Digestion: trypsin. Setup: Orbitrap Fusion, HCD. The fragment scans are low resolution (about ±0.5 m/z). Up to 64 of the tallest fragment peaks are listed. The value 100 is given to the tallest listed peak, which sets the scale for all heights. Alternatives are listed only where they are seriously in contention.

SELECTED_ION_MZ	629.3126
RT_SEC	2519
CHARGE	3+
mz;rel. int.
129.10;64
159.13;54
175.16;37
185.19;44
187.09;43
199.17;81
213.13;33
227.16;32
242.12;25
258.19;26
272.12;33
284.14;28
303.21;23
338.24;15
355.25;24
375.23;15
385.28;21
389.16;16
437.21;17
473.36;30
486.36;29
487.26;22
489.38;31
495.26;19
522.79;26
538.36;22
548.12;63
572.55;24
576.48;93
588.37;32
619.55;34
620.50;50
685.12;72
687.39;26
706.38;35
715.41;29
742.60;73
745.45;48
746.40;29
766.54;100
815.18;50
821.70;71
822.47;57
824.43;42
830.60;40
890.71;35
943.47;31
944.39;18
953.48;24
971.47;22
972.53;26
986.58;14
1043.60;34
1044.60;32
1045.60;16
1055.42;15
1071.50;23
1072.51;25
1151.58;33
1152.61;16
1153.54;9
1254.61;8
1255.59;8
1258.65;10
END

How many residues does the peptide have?
It has 16 residues.

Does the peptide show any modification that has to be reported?
Negative.

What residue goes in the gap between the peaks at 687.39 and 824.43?
The match is histidine (H): gap 137.04, residue mass 137.06.

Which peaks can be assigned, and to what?
y1 = 175.16, y4 = 473.36, y5 = 588.37, y6 = 687.39, y7 = 824.43, y8 = 953.48, y10 = 1151.58, y10++ = 576.48, y11 = 1254.61, y12++ = 685.12, y13++ = 766.54, y14++ = 830.60, b2 = 227.16, b3 = 355.25, b3-NH3 = 338.24, b9-H2O++ = 522.79, a2 = 199.17, y10 isotope = 1152.61

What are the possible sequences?
LLQYNCPTEHVDLQGR
Probability: 0.99
Runners-up: none

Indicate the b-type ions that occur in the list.
b2 and b3.

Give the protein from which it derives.
Uveal autoantigen with coiled-coil domains and ankyrin repeats (Uaca, Q8CGB3), residues 122 to 137.